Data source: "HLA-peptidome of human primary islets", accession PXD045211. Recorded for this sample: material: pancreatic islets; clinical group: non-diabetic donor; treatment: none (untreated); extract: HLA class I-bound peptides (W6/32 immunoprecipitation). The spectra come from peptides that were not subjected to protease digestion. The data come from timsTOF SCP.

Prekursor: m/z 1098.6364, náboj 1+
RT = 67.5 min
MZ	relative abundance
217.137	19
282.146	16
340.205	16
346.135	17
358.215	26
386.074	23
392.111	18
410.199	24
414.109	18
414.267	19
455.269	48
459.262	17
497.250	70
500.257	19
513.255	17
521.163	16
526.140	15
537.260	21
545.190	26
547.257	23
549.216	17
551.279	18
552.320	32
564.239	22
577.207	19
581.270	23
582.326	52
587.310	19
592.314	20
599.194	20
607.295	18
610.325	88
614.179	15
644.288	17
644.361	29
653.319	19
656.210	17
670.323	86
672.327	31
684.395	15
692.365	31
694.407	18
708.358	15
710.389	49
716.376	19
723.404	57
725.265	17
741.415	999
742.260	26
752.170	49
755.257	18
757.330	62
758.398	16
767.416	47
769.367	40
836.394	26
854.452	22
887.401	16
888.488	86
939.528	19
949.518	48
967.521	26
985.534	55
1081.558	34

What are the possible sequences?
LPFPPSAGSIL
Estimated confidence: near certain

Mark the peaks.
[(644.361, "y7"), (741.415, "y8 +P"), (888.488, "y9 +F"), (985.534, "y10 +P"), (358.215, "b3 +LPF"), (455.269, "b4 +P"), (552.320, "b5 +P"), (710.389, "b7 +SA"), (767.416, "b8 +G"), (854.452, "b9 +S"), (967.521, "b10 +I"), (723.404, "y8-H2O"), (692.365, "b7-H2O"), (949.518, "b10-H2O"), (939.528, "a10"), (282.146, "int PPS"), (410.199, "int PPSAG")]

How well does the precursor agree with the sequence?
Computed m/z 1098.6194, giving +15.5 ppm error.

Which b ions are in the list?
b3, b4, b5, b7, b8, b9 and b10.